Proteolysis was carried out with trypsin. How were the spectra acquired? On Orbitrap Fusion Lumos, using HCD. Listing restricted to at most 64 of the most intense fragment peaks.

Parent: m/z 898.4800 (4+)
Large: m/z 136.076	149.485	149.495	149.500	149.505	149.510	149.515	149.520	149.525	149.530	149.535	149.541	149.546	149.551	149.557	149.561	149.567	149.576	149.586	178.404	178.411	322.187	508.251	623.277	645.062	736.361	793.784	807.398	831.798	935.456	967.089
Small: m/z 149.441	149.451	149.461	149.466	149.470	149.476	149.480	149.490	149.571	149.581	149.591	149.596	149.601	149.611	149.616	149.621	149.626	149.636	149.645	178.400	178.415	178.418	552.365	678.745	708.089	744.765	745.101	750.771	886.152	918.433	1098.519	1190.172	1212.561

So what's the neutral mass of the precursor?
3589.891 Da, which is the difference m/z − 1.00728 multiplied by 4.

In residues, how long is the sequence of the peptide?
Its length is 23 residues.

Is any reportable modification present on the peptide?
Yes. Modification(s): a TMTpro tag on the N-terminus, a TMTpro tag on K1 and a TMTpro tag on K2.

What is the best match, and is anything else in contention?
1. [+304.2071]-K[+304.2071]K[+304.2071]PALGFYDTSEENYQALDADFR	secure, 99%

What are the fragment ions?
322.187 [y2], 807.398 [y7], 645.062 [b9^3], 935.456 [y8], 793.784 [b13^3], 623.277 [y5], 736.361 [y6], 831.798 [b14^3], 967.089 [b9^2], 136.076 [immonium Y], 508.251 [y4], 1212.561 [y10], 750.771 [b12^3], 1098.519 [y9], 678.745 [b10^3], 552.365 [b7^3], 886.152 [b15^3], 918.433 [y8-17], 1190.172 [b13^2]